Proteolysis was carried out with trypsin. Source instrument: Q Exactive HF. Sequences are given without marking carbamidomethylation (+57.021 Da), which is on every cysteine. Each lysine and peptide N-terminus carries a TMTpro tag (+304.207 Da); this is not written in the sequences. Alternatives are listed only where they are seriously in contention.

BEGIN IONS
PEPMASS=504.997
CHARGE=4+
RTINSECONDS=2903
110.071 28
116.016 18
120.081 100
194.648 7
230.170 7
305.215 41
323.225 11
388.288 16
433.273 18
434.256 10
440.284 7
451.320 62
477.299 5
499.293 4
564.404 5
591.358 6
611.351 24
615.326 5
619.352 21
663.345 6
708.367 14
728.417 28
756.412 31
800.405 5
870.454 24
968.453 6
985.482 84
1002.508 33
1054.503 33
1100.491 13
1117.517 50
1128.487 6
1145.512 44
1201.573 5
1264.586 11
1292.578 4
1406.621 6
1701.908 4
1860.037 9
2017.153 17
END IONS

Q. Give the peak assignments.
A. 110.071 Imm-H, 120.081 Imm-F, 305.215 tag ion, 433.273 b1, 451.320 y1, 591.358 a2, 611.351 y2, 619.352 b2, 708.367 y3-NH3, 728.417 a3, 756.412 b3, 870.454 b4, 968.453 b5-NH3, 985.482 b5, 1117.517 a6, 1128.487 b6-NH3, 1145.512 b6, 1264.586 a7, 1292.578 b7, 1406.621 b8

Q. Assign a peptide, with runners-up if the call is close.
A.
1) QWHNDCFNCK (confidence 99%)